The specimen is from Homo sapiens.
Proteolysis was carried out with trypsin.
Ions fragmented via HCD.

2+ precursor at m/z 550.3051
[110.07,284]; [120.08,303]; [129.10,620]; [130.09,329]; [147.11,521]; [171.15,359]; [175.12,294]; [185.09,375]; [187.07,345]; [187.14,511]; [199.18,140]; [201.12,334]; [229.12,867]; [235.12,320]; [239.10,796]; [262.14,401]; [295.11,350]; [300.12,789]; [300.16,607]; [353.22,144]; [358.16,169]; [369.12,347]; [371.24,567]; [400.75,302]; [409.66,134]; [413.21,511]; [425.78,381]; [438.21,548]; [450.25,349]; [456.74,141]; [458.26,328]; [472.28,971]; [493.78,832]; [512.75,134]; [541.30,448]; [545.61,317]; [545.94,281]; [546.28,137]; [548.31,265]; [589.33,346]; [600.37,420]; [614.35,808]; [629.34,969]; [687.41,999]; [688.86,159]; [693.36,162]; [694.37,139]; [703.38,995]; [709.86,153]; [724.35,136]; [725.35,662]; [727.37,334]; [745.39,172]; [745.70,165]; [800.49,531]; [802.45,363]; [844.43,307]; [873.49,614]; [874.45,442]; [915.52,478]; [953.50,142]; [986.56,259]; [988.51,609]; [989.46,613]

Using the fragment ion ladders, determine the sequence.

At charge 2+, a precursor m/z of 550.3051 gives a neutral mass of 1098.596 Da.

Starting from water plus a proton (19.018), the y series reads from the C-terminus:
y1 147.11: +128.09 = K
y2 262.14: +115.03 = D
y4 472.28: +210.14 = a gap that may be L/I + P (this step gives no order)
y5 600.37: +128.09 = K
y6 687.41: +87.04 = S
y7 800.49: +113.08 = L/I
y8 915.52: +115.03 = D
y9 986.56: +71.04 = A
Last y ion to MH+: 113.04 = A with the terminal +42.01

b ladder (N-terminus first), start = proton (1.007):
b2 185.09: +184.08 = a gap that may be P + S (this step gives no order)
b3 300.12: +115.03 = D
b4 413.21: +113.09 = L/I
b? 953.50: +540.29 = an unresolved gap
MH+ less water exceeds the last b ion by 128.09, corresponding to K

What the steps support is (+42.01)-AADLSK{210.14}DK; they leave the rest open. Read L as L or I.

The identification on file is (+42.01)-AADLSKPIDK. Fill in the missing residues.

210.14 = PI (calculated 210.137)
Its calculated mass is 1098.592 Da, and the precursor gives 1098.596.

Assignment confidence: 99%
Peak identities:
147.11  y1
262.14  y2
472.28  y4
600.37  y5
687.41  y6
800.49  y7
400.75  y7^2
915.52  y8
458.26  y8^2
986.56  y9
493.78  y9^2
185.09  b2
300.12  b3
413.21  b4
953.50  b9
129.10  y1-H2O
130.09  y1-NH3
541.30  p-H2O^2
300.16  ADL internal